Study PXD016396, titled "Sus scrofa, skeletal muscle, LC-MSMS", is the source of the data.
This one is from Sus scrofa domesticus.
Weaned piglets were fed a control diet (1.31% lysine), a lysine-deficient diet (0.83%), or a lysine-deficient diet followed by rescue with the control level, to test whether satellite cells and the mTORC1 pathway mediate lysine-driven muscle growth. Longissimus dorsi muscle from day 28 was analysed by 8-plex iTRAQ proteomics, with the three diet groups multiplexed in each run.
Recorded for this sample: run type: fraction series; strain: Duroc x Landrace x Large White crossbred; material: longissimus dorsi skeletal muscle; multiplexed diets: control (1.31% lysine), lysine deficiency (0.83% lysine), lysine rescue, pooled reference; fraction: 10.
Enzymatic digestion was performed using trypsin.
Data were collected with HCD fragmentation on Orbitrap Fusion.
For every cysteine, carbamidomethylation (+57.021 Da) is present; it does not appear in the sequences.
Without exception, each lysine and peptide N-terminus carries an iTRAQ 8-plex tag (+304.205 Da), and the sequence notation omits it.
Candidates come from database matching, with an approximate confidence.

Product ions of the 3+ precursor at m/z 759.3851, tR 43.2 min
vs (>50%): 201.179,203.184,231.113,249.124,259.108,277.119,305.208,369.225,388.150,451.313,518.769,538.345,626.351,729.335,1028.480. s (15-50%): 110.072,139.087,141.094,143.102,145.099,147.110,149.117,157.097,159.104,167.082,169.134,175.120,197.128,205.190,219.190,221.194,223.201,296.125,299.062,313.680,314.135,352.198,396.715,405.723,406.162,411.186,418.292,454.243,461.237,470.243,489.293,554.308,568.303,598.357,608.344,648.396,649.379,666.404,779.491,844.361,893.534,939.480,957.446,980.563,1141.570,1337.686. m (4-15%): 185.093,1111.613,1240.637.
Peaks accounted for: y1 +R at 175.120 | y3 +PP at 369.225 | y6 +ACE at 729.335 | y7 +D at 844.361 | y8 +I at 957.446 | y9 +A at 1028.480 | y10 +L at 1141.570 | y11 +V at 1240.637 | y12 +P at 1337.686 | b2 +PS at 489.293 | b3 +H at 626.351 | b3++ at 313.680 | b5++ +PS at 405.723 | b6 +E at 939.480 | b6++ at 470.243 | b7++ +P at 518.769 | b8++ +V at 568.303 | y3-NH3 at 352.198 | b3-H2O at 608.344 | b5-H2O++ at 396.715 | b6-H2O++ at 461.237 | a3 at 598.357 | PSE-H2O internal at 296.125 | PSE internal at 314.135 | PSEP internal at 411.186 | Imm-H at 110.072
Rank 1: PSHPSEPVLAIDACEPPR (confidence 99%)
Modified residues: only the fixed ones; Molecular formula: C92[13C]7H158N27[15N]O31S; Theoretical neutral mass: 2275.1574 Da; Mass error: -10.5 ppm; Precursor neutral mass: 2275.133 Da; Stretches of unproven order: P1-S2, P4-S5, A13-E15